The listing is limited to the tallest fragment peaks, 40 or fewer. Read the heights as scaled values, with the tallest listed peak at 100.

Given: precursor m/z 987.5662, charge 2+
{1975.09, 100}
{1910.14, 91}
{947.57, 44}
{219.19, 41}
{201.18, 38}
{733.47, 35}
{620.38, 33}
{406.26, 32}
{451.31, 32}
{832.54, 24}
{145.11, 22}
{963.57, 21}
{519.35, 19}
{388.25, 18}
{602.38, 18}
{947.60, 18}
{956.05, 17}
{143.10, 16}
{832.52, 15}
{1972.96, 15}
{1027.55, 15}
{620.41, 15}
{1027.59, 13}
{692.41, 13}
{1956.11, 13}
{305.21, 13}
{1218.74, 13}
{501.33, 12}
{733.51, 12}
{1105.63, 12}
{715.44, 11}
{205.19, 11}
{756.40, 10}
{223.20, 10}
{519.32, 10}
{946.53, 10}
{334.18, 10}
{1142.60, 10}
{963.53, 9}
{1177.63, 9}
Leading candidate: [iTRAQ8plex]-TLTIVDTGIGM[Oxidation]TK[iTRAQ8plex] (prob. 0.50); or [iTRAQ8plex]-TLTLVDTGIGM[Oxidation]TK[iTRAQ8plex] (prob. 0.50)
Observed mass: 1973.118 Da
Annotation (first sequence):
- 947.57: b6
- 733.47: b4
- 620.38: b3
- 406.26: b1
- 451.31: y1
- 832.54: b5
- 963.57: y7-CH4SO
- 519.35: b2
- 602.38: b3-H2O
- 1027.59: y7
- 305.21: intact tag
- 1218.74: b9
- 501.33: b2-H2O
- 1105.63: b8
- 1142.60: y8

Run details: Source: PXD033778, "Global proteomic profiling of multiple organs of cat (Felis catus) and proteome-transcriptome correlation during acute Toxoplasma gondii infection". Species of origin: Felis catus. Proteins were cut into peptides with trypsin. Acquired on TripleTOF 5600.